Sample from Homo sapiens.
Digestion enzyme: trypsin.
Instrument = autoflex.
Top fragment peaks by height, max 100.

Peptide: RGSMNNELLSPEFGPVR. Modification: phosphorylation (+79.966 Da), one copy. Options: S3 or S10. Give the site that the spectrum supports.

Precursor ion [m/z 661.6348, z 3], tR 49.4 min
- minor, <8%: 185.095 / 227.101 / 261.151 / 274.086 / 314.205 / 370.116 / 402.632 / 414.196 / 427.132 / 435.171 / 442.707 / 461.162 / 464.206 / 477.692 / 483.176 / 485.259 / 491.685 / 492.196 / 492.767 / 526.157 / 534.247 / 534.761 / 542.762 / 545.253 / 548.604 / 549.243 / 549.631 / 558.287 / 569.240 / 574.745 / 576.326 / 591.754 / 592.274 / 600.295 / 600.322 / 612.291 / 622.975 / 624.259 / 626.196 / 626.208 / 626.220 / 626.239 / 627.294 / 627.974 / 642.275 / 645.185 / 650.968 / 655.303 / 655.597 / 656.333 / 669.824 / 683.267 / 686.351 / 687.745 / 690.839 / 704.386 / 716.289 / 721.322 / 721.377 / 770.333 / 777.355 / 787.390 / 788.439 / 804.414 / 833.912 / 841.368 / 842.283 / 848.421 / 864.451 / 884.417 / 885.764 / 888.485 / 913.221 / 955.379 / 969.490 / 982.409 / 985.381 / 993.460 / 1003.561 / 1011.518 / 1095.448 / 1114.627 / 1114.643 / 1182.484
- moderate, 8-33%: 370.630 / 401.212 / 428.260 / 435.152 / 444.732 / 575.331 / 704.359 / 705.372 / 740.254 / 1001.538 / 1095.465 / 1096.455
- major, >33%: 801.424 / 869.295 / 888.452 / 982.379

Assigned site S3: RGS(+79.97)MNNELLSPEFGPVR. S3, not S10, is consistent with b7 at 869.295, y8 at 888.452 and b8 at 982.379.

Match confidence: 0.99
Fragment annotation: y7 = 801.424, b7 = 869.295, y8 = 888.452, b8 = 982.379, y7++ = 401.212, y9 = 1001.538, b7++ = 435.152, b6 = 740.254, y8++ = 444.732, y5 = 575.331, b9 = 1095.465, y4 = 428.260, b6++ = 370.630, b10 = 1182.484, b10++ = 591.754, b10-H3PO4++ = 542.762, b5 = 626.208, b8-H3PO4++ = 442.707, b8-NH3++ = 483.176, y6-H2O = 686.351, b4-H3PO4 = 414.196, y9-NH3++ = 492.767, y10 = 1114.627, int PE = 227.101, int LLS = 314.205, b6-H3PO4 = 642.275